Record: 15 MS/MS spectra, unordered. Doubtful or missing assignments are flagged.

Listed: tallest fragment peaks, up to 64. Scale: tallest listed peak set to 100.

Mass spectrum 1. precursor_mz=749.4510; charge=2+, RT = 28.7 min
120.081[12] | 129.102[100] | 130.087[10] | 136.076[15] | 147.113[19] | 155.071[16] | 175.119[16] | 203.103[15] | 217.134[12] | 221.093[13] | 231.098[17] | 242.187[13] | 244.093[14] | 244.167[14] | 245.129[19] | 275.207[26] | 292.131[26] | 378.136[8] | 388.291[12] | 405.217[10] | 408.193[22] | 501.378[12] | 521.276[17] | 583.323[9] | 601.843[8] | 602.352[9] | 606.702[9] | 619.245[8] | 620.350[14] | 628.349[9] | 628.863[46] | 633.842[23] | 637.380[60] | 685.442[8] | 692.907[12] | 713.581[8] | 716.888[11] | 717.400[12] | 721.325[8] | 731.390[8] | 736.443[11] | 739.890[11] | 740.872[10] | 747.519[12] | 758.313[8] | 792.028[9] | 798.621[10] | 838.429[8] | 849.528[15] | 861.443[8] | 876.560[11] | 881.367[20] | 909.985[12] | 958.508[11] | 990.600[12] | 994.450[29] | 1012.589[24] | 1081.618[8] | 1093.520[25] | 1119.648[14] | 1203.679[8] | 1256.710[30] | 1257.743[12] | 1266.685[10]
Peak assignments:
mz,ion
147.113,y1
637.380,y5
736.443,y6
849.528,y7
1012.589,y8
1256.710,y10
628.863,y10²⁺
692.907,y11²⁺
242.187,b2
129.102,y1-H2O
130.087,y1-NH3
620.350,y5-NH3
408.193,int(PFY)
521.276,int(PFYL)
120.081,Imm-F
136.076,Imm-Y
First choice: LKPFYLVPKH[Carbamidomethyl]AK
Confidence: very weak
Could also be: LKPFYLVPK[Carbamidomethyl]HAK - very weak
Positional isomers that this scan does not fully resolve.

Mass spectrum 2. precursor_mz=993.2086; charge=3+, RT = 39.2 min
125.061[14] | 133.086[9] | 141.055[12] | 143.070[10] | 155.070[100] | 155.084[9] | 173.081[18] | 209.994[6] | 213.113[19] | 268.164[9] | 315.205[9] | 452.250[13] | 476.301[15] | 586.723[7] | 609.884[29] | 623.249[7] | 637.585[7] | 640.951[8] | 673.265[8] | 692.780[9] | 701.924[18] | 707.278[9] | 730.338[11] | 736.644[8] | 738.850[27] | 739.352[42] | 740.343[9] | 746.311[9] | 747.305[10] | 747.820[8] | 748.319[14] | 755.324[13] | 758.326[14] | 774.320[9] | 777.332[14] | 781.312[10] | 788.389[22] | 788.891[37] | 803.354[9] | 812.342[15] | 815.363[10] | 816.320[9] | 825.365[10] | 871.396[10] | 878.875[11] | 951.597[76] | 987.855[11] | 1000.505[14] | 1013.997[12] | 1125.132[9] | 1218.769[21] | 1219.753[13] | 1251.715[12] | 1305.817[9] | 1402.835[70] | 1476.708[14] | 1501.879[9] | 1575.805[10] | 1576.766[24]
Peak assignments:
mz,ion
951.597,y9
476.301,y9²⁺
1218.769,y12
609.884,y12²⁺
1402.835,y14
701.924,y14²⁺
1476.708,b13
738.850,b13²⁺
788.389,b14²⁺
1013.997,b19²⁺
730.338,b13-NH3²⁺
268.164,int(PGL)
452.250,int(PSPGL)
739.352,b13²⁺ isotope
788.891,b14²⁺ isotope
First choice: C[Carbamidomethyl]STKPRPPPGPWDVPSPGLPVSAPILVR
Confidence: weak

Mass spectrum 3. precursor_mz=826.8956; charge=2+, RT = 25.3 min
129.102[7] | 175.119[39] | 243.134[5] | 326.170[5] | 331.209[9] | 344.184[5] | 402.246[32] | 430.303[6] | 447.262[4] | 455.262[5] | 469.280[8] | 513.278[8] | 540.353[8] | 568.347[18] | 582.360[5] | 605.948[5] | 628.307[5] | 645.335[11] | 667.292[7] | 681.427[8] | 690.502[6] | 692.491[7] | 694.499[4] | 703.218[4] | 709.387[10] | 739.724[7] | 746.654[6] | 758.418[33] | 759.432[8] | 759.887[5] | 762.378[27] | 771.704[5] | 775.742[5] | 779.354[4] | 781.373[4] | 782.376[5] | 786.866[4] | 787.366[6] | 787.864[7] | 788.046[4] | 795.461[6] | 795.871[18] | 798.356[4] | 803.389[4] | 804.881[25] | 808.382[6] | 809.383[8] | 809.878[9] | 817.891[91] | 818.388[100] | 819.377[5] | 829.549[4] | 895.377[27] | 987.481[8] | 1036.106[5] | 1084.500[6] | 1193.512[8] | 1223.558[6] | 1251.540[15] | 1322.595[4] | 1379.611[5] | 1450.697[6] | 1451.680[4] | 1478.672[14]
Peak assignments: nothing assigned
First choice: no peptide assigned

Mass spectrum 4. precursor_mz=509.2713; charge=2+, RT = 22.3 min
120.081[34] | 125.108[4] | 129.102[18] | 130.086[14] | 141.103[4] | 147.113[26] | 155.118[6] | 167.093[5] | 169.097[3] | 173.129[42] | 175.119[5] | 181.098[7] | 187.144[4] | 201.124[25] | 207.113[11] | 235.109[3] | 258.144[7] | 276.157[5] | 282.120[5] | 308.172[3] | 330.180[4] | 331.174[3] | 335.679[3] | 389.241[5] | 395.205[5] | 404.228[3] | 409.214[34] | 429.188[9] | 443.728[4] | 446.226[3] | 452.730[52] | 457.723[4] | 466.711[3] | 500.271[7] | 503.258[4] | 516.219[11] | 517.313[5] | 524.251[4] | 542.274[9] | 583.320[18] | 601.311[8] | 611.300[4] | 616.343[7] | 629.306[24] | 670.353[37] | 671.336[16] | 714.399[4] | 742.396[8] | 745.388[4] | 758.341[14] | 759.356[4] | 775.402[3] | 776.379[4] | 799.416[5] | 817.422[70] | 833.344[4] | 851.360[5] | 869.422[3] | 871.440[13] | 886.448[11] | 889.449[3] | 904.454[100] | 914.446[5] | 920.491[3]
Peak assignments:
mz,ion
147.113,y1
276.157,y2
389.241,y3
583.320,y4
670.353,y5
335.679,y5²⁺
817.422,y6
409.214,y6²⁺
904.454,y7
452.730,y7²⁺
201.124,b2
629.306,b5
742.396,b6
871.440,b7
129.102,y1-H2O
130.086,y1-NH3
258.144,y2-H2O
799.416,y6-H2O
886.448,y7-H2O
443.728,y7-H2O²⁺
330.180,b3-H2O
611.300,b5-H2O
173.129,a2
601.311,a5
714.399,a6
500.271,parent-H2O²⁺
207.113,int(SF-CO)
235.109,int(SF)
282.120,int(SH[Carbamidomethyl])
308.172,int(H[Carbamidomethyl]I)
395.205,int(SH[Carbamidomethyl]I)
429.188,int(FSH[Carbamidomethyl])
516.219,int(SFSH[Carbamidomethyl])
524.251,int(SH[Carbamidomethyl]IE)
542.274,int(FSH[Carbamidomethyl]I)
120.081,Imm-F
First choice: LSFSH[Carbamidomethyl]IEK
Confidence: strong
Modifications: carbamidomethylation on H5 | Matched intensity: 82%

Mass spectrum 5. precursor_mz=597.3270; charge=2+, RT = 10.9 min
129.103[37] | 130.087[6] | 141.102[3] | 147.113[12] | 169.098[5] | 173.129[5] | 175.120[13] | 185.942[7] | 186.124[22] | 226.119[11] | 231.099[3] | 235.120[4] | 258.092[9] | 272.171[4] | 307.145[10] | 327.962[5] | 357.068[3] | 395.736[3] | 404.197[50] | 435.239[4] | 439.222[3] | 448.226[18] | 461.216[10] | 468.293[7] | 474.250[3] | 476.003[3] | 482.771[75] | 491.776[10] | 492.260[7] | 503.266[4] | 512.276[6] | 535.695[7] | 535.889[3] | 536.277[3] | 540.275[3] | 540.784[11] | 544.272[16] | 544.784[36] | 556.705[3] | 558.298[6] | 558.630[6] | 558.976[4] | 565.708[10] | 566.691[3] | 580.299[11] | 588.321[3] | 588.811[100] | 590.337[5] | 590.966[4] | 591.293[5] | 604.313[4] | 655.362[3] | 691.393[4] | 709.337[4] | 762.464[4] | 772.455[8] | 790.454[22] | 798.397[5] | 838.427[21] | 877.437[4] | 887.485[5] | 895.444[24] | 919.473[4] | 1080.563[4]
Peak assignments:
mz,ion
147.113,y1
307.145,y2
404.197,y3
503.266,y4
604.313,y5
798.397,y6
895.444,y7
448.226,y7²⁺
512.276,y8²⁺
1080.563,y9
540.784,y9²⁺
590.337,b5
691.393,b6
790.454,b7
395.736,b7²⁺
129.103,y1-H2O
130.087,y1-NH3
877.437,y7-H2O
439.222,y7-H2O²⁺
772.455,b7-H2O
762.464,a7
588.321,parent-H2O²⁺
588.811,parent-NH3²⁺
186.124,int(GK)
258.092,int(PC[Carbamidomethyl])
492.260,int(PH[Carbamidomethyl]TV)
First choice: IGKPH[Carbamidomethyl]TVPC[Carbamidomethyl]K
Confidence: moderate

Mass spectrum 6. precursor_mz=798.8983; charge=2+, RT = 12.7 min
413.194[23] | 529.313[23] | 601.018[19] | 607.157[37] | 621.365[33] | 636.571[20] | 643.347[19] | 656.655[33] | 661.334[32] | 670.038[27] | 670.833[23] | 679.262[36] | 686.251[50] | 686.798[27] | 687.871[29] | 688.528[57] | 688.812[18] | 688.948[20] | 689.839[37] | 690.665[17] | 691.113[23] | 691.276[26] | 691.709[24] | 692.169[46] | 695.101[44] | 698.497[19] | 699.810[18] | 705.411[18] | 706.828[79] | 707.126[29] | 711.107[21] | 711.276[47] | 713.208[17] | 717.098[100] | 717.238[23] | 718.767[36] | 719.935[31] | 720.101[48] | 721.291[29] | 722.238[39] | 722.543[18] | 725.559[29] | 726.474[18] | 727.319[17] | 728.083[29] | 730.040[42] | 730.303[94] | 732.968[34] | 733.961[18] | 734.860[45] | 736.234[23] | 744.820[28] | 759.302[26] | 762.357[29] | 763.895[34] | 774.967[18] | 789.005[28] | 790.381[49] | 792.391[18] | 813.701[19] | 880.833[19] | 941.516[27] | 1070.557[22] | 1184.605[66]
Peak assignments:
mz,ion
529.313,y4
643.347,y5
941.516,y8
1070.557,y9
1184.605,y10
689.839,y11²⁺
413.194,b3
727.319,b6
790.381,parent-NH3²⁺
First choice: AFH[Carbamidomethyl]NEAQVNPERK
Confidence: weak
Could also be: [Carbamidomethyl]-AFHNEAQVNPERK - very weak
Positional isomers that this scan does not fully resolve.

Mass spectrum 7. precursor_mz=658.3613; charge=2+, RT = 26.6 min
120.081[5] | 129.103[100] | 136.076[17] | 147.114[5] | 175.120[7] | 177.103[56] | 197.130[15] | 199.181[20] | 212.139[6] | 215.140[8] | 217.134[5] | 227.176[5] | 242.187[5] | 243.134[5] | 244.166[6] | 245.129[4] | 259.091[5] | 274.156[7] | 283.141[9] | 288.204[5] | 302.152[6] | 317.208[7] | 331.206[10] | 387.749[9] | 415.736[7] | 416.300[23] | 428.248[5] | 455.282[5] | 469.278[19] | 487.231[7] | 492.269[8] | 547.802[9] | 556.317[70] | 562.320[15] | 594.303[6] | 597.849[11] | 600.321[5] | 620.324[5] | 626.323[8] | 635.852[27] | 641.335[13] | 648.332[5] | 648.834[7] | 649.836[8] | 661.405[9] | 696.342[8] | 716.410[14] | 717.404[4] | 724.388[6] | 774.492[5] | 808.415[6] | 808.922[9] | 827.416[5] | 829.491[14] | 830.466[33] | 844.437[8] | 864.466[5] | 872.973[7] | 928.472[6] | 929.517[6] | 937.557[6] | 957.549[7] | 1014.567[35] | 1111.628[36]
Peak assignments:
mz,ion
147.114,y1
416.300,y3
716.410,y6
829.491,y7
957.549,y8
1014.567,y9
1111.628,y10
556.317,y10²⁺
302.152,b2
487.231,b4
600.321,b5
129.103,y1-H2O
547.802,y10-NH3²⁺
696.342,b6-H2O
177.103,a1
274.156,a2
283.141,int(PGQ)
120.081,Imm-F
First choice: [Carbamidomethyl]-FPGQLNADLRK
Confidence: strong
Modifications: carbamidomethylation on the N-terminus | Matched intensity: 51%

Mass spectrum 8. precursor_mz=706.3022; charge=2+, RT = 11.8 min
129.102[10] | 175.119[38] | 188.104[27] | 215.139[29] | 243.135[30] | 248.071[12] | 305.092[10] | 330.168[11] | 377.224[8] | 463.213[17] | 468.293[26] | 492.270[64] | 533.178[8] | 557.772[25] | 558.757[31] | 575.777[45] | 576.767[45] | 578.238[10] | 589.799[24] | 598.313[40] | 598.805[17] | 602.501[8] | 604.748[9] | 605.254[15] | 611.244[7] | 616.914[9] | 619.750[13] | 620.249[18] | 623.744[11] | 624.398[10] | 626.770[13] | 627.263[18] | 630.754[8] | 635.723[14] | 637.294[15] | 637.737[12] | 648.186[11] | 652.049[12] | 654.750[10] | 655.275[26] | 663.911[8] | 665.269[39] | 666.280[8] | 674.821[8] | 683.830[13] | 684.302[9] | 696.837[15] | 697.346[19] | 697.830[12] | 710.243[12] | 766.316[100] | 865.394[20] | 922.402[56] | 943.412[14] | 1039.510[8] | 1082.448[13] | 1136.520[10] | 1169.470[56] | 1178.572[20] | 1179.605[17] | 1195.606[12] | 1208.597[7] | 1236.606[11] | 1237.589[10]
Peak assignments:
mz,ion
175.119,y1
463.213,y3
578.238,y4
665.269,y5
766.316,y6
865.394,y7
922.402,y8
1082.448,y9
1169.470,y10
243.135,b2
330.168,b3
215.139,a2
305.092,int(SC[Carbamidomethyl]G)
First choice: LESC[Carbamidomethyl]GVTSDNC[Propionamide]R
Confidence: moderate

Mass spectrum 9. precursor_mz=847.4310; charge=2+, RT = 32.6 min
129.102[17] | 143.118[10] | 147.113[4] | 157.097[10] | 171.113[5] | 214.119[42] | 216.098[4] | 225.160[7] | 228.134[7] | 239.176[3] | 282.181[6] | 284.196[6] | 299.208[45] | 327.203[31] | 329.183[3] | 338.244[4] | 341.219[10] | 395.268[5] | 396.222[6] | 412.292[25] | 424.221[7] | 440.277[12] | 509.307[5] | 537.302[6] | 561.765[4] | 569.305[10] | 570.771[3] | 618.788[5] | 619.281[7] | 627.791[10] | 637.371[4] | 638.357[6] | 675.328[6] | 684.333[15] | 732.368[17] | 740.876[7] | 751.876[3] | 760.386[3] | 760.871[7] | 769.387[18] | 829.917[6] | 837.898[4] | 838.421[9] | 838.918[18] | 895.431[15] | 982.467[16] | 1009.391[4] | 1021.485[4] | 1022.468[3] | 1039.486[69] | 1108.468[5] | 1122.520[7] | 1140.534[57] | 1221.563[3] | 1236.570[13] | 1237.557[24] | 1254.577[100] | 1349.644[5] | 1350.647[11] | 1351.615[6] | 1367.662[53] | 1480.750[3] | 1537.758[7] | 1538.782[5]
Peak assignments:
mz,ion
147.113,y1
569.305,y4
732.368,y5
895.431,y6
982.467,y7
1039.486,y8
1140.534,y9
570.771,y9²⁺
627.791,y10²⁺
1367.662,y11
684.333,y11²⁺
1480.750,y12
740.876,y12²⁺
1537.758,y13
769.387,y13²⁺
157.097,b2
214.119,b3
327.203,b4
1022.468,y8-NH3
1122.520,y9-H2O
561.765,y9-H2O²⁺
618.788,y10-H2O²⁺
619.281,y10-NH3²⁺
1349.644,y11-H2O
1350.647,y11-NH3
675.328,y11-H2O²⁺
760.386,y13-H2O²⁺
760.871,y13-NH3²⁺
537.302,b6-NH3
637.371,b7-H2O
638.357,b7-NH3
129.102,a2
299.208,a4
838.421,parent-H2O²⁺
838.918,parent-NH3²⁺
143.118,int(GL-CO)
171.113,int(GL)
216.098,int(NT)
228.134,int(LN)
284.196,int(GLL)
329.183,int(LNT)
341.219,int(LLN)
First choice: GVGLLNTGSYYEH[Carbamidomethyl]VK
Confidence: weak
Could also be: GVGLLNTGSYYE[Carbamidomethyl]HVK - very weak
Positional isomers that this scan does not fully resolve.

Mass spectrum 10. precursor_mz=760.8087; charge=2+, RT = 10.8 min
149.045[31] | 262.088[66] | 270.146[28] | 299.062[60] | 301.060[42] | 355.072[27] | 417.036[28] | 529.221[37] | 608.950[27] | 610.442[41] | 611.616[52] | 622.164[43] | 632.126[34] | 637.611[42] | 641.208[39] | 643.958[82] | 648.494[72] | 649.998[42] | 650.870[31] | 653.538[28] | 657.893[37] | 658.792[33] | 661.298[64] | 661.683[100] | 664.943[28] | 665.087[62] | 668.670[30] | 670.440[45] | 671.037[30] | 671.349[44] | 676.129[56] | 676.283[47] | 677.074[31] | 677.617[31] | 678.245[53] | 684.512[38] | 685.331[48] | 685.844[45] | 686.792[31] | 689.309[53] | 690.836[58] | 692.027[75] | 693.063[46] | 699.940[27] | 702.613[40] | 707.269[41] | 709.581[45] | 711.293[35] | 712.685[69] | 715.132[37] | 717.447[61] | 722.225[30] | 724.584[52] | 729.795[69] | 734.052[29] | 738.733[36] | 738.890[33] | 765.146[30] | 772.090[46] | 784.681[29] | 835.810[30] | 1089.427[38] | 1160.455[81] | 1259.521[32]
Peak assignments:
mz,ion
1089.427,y9
1160.455,y10
1259.521,y11
262.088,b2
First choice: TC[Carbamidomethyl]VADESH[Carbamidomethyl]AGC[Carbamidomethyl]EK
Confidence: very weak
Could also be: TC[Carbamidomethyl]VADESHAGC[Carbamidomethyl]E[Carbamidomethyl]K - very weak; TC[Carbamidomethyl]VADE[Carbamidomethyl]SHAGC[Carbamidomethyl]EK - very weak
Positional isomers that this scan does not fully resolve.

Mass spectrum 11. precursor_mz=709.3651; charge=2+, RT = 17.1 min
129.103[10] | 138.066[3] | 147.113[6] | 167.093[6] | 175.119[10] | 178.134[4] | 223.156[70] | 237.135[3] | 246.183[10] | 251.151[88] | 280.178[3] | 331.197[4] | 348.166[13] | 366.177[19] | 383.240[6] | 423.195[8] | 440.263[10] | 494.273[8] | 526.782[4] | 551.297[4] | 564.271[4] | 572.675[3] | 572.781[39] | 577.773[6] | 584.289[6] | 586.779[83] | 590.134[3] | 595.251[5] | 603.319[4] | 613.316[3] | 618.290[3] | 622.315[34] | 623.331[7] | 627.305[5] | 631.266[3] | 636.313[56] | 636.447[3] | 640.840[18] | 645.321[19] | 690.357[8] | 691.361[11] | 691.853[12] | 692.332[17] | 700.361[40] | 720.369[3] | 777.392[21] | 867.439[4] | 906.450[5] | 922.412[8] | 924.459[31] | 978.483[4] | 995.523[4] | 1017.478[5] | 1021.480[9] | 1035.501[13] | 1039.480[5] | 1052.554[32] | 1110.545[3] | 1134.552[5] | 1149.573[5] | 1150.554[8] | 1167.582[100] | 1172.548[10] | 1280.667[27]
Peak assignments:
mz,ion
147.113,y1
246.183,y2
440.263,y3
690.357,y5
777.392,y6
924.459,y7
1052.554,y8
526.782,y8²⁺
1167.582,y9
584.289,y9²⁺
1280.667,y10
640.840,y10²⁺
251.151,b2
366.177,b3
494.273,b4
1172.548,b9
586.779,b9²⁺
636.313,b10²⁺
129.103,y1-H2O
906.450,y7-H2O
1149.573,y9-H2O
1150.554,y9-NH3
348.166,b3-H2O
623.331,b5-H2O
577.773,b9-H2O²⁺
627.305,b10-H2O²⁺
223.156,a2
700.361,parent-H2O²⁺
First choice: HLDKFSSYH[Carbamidomethyl]VK
Confidence: weak

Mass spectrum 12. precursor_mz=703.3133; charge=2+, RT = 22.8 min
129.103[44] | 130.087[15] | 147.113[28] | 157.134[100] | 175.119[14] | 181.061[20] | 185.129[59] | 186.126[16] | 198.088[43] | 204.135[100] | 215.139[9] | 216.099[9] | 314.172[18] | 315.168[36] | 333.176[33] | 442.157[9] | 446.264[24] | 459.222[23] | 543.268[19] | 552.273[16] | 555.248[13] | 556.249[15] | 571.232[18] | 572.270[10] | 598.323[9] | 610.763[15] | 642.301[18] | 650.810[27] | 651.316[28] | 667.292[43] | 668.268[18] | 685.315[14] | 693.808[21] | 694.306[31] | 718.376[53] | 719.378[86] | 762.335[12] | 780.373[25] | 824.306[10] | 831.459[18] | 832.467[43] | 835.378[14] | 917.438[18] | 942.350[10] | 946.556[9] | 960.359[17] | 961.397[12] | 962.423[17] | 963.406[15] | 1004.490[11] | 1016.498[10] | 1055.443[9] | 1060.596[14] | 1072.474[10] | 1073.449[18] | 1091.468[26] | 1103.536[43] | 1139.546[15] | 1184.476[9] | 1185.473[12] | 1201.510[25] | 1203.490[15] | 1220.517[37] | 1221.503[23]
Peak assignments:
mz,ion
147.113,y1
204.135,y2
333.176,y3
446.264,y4
762.335,y6
963.406,y8
1221.503,y10
185.129,b2
314.172,b3
960.359,b8
1073.449,b9
129.103,y1-H2O
130.087,y1-NH3
186.126,y2-H2O
315.168,y3-H2O
1203.490,y10-H2O
942.350,b8-H2O
1055.443,b9-H2O
1184.476,b10-H2O
1185.473,b10-NH3
157.134,a2
694.306,parent-H2O²⁺
First choice: ALEESNYELEGK plus an aluminium ion in place of three protons (+23.958 Da), site not determined
Confidence: strong

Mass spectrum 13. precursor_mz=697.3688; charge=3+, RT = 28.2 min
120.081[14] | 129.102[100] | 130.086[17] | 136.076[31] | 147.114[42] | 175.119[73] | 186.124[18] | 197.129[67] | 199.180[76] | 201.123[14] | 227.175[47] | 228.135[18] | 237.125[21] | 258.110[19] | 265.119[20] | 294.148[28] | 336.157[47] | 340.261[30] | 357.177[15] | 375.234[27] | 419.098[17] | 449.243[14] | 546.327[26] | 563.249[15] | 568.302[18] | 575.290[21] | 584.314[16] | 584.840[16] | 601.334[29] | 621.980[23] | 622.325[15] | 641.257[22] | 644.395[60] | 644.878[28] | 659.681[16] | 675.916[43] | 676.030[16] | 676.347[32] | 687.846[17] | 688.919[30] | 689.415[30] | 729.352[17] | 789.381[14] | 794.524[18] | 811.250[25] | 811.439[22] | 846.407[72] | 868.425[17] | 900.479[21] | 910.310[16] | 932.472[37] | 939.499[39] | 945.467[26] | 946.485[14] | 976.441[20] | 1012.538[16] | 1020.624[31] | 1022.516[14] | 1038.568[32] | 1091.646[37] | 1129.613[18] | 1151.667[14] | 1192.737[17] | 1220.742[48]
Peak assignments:
mz,ion
147.114,y1
294.148,y2
1022.516,y8
568.302,y9²⁺
868.425,y14²⁺
932.472,y15²⁺
621.980,y15³⁺
659.681,y16³⁺
227.175,b2
129.102,y1-H2O
130.086,y1-NH3
199.180,a2
First choice: IIKEEINDIK[Carbamidomethyl]DTDVIM[Oxidation]K
Confidence: very weak

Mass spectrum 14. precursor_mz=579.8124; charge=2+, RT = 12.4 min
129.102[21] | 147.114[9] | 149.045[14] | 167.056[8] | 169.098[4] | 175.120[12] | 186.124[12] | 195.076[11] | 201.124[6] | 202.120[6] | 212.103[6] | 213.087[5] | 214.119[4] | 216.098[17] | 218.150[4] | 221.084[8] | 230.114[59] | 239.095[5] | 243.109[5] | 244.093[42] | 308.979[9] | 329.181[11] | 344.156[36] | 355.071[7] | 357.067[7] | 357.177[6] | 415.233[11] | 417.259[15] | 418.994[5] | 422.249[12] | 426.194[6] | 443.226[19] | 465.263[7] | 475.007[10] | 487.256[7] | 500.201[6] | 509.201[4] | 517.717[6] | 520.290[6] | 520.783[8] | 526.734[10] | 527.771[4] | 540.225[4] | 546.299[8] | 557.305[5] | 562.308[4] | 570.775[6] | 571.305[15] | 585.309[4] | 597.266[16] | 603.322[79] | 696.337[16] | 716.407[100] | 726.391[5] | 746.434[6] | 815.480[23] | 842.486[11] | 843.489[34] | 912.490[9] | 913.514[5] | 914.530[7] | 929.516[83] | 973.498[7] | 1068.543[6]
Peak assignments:
mz,ion
175.120,y1
417.259,y3
546.299,y4
603.322,y5
716.407,y6
815.480,y7
929.516,y8
465.263,y8²⁺
230.114,b2
344.156,b3
443.226,b4
585.309,y5-H2O
912.490,y8-NH3
520.290,y9-H2O²⁺
520.783,y9-NH3²⁺
212.103,b2-H2O
213.087,b2-NH3
426.194,b4-NH3
202.120,a2
415.233,a4
571.305,parent-NH3²⁺
186.124,int(NV-CO)
214.119,int(NV)
243.109,int(QN)
First choice: TQNVLGEK[Carbamidomethyl]GR
Confidence: moderate

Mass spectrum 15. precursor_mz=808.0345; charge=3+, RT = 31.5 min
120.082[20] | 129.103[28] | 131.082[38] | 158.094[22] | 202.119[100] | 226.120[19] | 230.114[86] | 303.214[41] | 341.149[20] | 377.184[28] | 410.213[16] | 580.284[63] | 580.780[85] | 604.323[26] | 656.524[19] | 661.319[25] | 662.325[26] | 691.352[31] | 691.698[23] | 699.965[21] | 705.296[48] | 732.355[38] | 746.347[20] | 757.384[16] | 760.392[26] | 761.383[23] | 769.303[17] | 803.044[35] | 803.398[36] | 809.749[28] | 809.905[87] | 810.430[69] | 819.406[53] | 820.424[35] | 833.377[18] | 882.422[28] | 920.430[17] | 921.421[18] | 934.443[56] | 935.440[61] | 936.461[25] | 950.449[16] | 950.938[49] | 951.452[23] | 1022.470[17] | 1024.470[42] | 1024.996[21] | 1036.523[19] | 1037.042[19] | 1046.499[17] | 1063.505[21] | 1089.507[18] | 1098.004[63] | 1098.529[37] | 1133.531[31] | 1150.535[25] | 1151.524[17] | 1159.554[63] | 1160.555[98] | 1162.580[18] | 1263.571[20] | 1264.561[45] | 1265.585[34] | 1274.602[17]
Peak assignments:
mz,ion
303.214,y2
604.323,y4
819.406,y6
410.213,y6²⁺
934.443,y7
1159.554,y9
580.284,y9²⁺
230.114,b2
377.184,b3
661.319,b5
760.392,b6
920.430,b7
1263.571,b10
129.103,y1-H2O
131.082,a1
202.119,a2
341.149,int(PQD)
120.082,Imm-F
580.780,y9²⁺ isotope
935.440,y7 isotope
First choice: [Carbamidomethyl]-TAFFHVC[Carbamidomethyl]TQNPQDSQWDRK
Confidence: weak

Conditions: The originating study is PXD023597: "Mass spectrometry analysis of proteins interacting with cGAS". Species sampled: Homo sapiens. Cell lysates immunoprecipitated with S-protein agarose; eluates separated by SDS-PAGE, whole lane cut into 2-mm slices, trypsin-digested, analysed by LC-MS/MS on an Orbitrap Elite; searched with Proteome Discoverer 2.3 against human UniProt. Sample details: strain: HEK293A; material: cell lysate immunoprecipitate; extract: S-protein agarose pull-down, SDS-PAGE gel slices, trypsin digest. Protease used: trypsin. Fragmentation by HCD; spectra measured on LTQ Orbitrap Elite.